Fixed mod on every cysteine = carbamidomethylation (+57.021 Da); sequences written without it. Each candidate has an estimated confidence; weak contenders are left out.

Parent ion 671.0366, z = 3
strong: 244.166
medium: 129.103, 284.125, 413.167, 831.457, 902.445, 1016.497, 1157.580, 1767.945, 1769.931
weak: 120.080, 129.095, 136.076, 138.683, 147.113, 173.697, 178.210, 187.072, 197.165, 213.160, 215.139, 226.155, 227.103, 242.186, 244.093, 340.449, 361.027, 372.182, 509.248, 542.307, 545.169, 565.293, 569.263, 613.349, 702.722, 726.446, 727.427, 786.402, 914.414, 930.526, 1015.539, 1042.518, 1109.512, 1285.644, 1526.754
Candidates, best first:
  KLLEELKLEEGEQIDPK (confidence 90%)
Calculated monoisotopic mass: 2010.0885 Da
Precursor error: -0.3 ppm
Bonds covered: 7 of 16
Neutral mass: 2010.088 Da
Order taken from the database: K1-L2, L3-E5, L8-E10, G11-D15
Marked peaks:
y1: 147.113
y2: 244.166
y7: 786.402
y10: 1157.580
y11: 1285.644
y15: 1769.931
b2: 242.186
b5: 613.349
b6: 726.446
b15: 1767.945
y1-H2O: 129.103
y2-H2O: 226.155

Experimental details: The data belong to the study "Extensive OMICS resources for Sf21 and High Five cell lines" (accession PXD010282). The study's record names Spodoptera frugiperda and Trichoplusia ni. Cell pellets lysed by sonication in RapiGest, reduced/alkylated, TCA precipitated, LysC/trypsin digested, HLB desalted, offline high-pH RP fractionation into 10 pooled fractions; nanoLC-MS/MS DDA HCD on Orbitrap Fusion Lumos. Enzyme: trypsin. Fragments with a clear isotope pattern were recalculated as singly charged ions.